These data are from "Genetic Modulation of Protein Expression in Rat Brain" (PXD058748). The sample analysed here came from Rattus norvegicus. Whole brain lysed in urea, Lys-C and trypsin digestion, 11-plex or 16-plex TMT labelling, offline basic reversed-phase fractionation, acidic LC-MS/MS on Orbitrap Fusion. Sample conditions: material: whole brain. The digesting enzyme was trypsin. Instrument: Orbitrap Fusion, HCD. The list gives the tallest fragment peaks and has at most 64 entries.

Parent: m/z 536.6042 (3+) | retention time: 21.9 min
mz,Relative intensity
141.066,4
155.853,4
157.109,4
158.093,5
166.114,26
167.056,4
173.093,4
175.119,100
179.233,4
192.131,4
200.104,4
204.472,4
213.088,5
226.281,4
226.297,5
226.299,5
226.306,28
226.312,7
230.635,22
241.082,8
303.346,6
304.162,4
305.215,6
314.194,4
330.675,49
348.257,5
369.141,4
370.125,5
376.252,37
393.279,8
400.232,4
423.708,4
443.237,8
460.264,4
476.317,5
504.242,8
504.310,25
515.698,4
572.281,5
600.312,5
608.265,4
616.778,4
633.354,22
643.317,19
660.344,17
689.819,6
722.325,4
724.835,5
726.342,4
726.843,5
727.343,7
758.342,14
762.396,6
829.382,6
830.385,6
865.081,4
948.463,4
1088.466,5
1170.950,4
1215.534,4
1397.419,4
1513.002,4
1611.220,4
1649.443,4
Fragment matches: {"y1-H2O": 157.109, "y1-NH3": 158.093, "y2^2+": 166.114, "y1": 175.119, "y3^2+": 230.635, "cleaved tag": 305.215, "y2-NH3": 314.194, "y5^2+": 330.675, "a1": 348.257, "b1": 376.252, "y7^2+": 423.708, "y3-NH3": 443.237, "y3": 460.264, "a2": 476.317, "b2": 504.310, "y4-NH3": 572.281, "y10-NH3^2+": 608.265, "y10^2+": 616.778, "b3": 633.354, "y5-NH3": 643.317, "y5": 660.344, "y6-NH3": 758.342, "b4": 762.396, "y7-NH3": 829.382, "y7-NH3 13C": 830.385, "b6": 948.463, "y10-NH3": 1215.534}
Likeliest peptide: (tmtpro)-AQEEADAEERR - 0.99
Mods: a TMTpro tag on the N-terminus
Calculated mass: 1606.7872 Da
Error: +2.2 ppm
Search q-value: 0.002
Measured neutral mass: 1606.791 Da
Stretches of unproven order: A5-D6, A7-E8